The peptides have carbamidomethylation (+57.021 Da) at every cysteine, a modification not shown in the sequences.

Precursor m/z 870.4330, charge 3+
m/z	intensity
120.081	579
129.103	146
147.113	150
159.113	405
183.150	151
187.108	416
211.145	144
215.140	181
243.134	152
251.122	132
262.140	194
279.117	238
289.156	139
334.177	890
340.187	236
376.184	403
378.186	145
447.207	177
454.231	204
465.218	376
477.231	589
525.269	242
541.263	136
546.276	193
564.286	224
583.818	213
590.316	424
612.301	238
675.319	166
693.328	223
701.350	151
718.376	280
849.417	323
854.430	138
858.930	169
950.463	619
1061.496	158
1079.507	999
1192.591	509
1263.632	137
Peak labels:
  1079.507 y9
  334.177 b3
  950.463 y8
  477.231 y4
  120.081 Imm-F
  1192.591 y10
  590.316 y5
  187.108 b2
  159.113 a2
  376.184 y3
  465.218 b4
  849.417 y7
  718.376 y6
  525.269 int(PLENA)
  279.117 int(FM)
  340.187 int(PLE)
  564.286 b5
  693.328 b6
  454.231 int(PLEN)
  262.140 y2
  546.276 b5-18
  215.140 int(LT)
  447.207 b4-18
  858.930 y15^2+
  675.319 b6-18
  1061.496 y9-18
  243.134 int(EI)
  183.150 int(PL-28)
  701.350 y6-17
  147.113 y1
  129.103 y1-18
  378.186 int(VFM)
  211.145 int(PL)
  1263.632 y11
  251.122 int(FM-28)
Call: SVFMVEISPLENAIETMQLTNDK
Estimated confidence: almost certain
Modified residues: none | Theoretical neutral mass: 2608.2764 Da | Error: +0.3 ppm | Source protein: Dedicator of cytokinesis protein 1 (DOCK1, Q14185) | Protein's organism: Homo sapiens | Observed mass: 2608.277 Da

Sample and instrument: Origin (species): Homo sapiens. Proteolytic enzyme: trypsin. The peptide ions were fragmented by HCD.